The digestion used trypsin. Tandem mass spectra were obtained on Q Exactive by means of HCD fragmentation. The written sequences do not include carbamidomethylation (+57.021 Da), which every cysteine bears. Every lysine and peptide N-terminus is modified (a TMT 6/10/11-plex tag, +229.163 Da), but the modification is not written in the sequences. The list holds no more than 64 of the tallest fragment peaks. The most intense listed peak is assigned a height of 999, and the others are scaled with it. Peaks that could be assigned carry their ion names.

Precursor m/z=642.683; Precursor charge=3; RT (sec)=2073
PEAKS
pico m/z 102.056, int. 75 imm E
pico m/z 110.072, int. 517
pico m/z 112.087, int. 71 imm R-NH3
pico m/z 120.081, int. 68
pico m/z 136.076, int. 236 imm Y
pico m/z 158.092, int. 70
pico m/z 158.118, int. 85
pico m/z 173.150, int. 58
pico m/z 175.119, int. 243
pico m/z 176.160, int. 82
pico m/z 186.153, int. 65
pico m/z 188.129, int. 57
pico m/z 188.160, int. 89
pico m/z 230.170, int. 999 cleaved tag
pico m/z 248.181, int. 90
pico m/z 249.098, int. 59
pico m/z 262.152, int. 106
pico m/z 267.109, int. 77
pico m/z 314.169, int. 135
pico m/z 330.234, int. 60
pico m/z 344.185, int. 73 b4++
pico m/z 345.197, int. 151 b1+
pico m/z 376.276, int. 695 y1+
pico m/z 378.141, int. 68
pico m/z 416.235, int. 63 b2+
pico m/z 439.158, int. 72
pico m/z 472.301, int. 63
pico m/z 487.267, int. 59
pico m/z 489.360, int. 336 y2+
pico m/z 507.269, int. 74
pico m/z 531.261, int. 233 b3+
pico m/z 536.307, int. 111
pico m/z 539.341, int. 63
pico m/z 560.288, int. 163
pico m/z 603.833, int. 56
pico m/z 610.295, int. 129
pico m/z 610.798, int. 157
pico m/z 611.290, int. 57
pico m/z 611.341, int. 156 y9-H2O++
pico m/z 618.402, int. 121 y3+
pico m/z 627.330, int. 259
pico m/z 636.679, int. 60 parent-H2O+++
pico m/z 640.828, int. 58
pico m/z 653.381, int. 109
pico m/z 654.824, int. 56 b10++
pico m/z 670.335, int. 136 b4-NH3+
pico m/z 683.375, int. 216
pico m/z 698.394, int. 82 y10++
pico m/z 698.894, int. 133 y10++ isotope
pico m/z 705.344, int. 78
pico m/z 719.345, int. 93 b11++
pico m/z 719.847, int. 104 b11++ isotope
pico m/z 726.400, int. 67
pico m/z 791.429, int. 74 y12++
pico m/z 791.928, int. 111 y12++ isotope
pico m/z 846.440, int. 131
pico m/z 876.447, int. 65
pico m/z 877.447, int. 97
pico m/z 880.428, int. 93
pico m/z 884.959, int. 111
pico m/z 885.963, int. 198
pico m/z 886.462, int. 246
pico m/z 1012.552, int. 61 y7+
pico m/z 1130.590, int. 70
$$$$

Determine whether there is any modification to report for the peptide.
Yes, the peptide has deamidation on N3.

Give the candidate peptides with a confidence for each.
1. DAN(deam)RLNSGSYELK | 0.99

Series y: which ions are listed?
y1, y2, y3, y7, y10 and y12.

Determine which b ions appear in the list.
b1, b2, b3, b4, b10 and b11.

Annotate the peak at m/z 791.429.
That peak, m/z 791.429, is y12++: the last 12 residues (ANRLNSGSYELK), charge 2+.